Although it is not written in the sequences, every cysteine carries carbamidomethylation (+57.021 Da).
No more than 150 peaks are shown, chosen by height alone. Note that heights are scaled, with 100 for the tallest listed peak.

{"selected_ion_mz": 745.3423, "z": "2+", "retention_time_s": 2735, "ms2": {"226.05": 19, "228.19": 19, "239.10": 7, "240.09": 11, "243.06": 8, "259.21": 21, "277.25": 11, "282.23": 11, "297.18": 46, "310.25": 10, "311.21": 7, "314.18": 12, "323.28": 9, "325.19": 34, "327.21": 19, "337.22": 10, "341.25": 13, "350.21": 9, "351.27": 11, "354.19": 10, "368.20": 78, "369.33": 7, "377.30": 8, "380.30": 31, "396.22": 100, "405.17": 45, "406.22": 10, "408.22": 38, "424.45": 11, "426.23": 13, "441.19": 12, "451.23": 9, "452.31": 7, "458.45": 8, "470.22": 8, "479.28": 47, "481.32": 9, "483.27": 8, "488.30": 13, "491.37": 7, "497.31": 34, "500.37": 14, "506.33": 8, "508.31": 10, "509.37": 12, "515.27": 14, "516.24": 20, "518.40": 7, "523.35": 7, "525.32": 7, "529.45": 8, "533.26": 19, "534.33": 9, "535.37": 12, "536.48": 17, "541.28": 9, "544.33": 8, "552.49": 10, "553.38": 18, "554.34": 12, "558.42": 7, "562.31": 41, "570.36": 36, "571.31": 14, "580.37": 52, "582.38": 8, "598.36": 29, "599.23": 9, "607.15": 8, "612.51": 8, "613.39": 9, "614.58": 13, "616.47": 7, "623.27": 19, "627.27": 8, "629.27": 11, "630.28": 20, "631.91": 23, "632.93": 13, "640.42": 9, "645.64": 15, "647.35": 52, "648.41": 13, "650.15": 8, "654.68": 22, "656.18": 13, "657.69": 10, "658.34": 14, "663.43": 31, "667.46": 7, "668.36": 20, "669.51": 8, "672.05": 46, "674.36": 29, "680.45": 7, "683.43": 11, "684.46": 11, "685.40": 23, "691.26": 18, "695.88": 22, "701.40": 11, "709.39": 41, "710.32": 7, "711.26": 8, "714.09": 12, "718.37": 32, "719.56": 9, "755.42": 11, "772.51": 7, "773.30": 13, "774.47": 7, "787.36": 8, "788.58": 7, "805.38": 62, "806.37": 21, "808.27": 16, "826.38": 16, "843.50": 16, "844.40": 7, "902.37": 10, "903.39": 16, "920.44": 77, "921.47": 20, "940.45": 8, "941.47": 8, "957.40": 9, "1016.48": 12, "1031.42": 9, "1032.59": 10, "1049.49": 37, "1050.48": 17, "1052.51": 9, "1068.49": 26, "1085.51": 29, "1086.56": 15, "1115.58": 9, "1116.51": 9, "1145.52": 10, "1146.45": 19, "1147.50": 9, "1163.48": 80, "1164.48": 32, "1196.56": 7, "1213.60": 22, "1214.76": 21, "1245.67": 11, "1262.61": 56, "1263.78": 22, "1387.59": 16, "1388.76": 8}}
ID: LNVNEDSANQKEE (confidence 0.99)
Theoretical neutral mass: 1488.6692 Da; Matched intensity: 43%; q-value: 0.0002; Species: Schizosaccharomyces pombe; Order taken from the database: L1-N2
Annotated peaks: 228.19 b2, 277.25 y2, 310.25 b3-NH3, 327.21 b3, 405.17 y3, 406.22 y3 13C, 441.19 b4, 515.27 y4-H2O, 516.24 y4-NH3 or y9-H2O²⁺, 525.32 y9²⁺, 533.26 y4, 553.38 b5-NH3, 570.36 b5, 571.31 b5 13C, 582.38 y10²⁺, 630.28 y5-NH3, 647.35 y5, 648.41 y5 13C, 667.46 b6-H2O, 668.36 b6-NH3, 669.51 b6-NH3 13C, 672.05 b12²⁺, 685.40 b6, 718.37 y6, 719.56 y6 13C, 772.51 b7, 787.36 y7-H2O, 805.38 y7, 806.37 y7 13C, 826.38 b8-NH3, 843.50 b8, 844.40 b8 13C, 903.39 y8-NH3, 920.44 y8, 921.47 y8 13C, 940.45 b9-NH3, 957.40 b9, 1031.42 y9-H2O, 1049.49 y9, 1050.48 y9 13C, 1068.49 b10-NH3, 1085.51 b10, 1086.56 b10 13C, 1145.52 y10-H2O, 1146.45 y10-NH3, 1147.50 y10-NH3 13C, 1163.48 y10, 1164.48 y10 13C, 1196.56 b11-NH3, 1213.60 b11, 1214.76 b11 13C, 1262.61 y11, 1263.78 y11 13C

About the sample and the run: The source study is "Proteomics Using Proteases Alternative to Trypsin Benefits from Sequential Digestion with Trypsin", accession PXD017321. The specimen is from Schizosaccharomyces pombe OY26. Experimental condition: strain: oy26; material: whole cell lysate; extract: in-gel digest with GluC. The proteins had been digested by Glu-C. Tandem mass spectra were obtained on LTQ Orbitrap Elite by means of CID fragmentation. Fragment masses are of low resolution, good to about 0.5 m/z.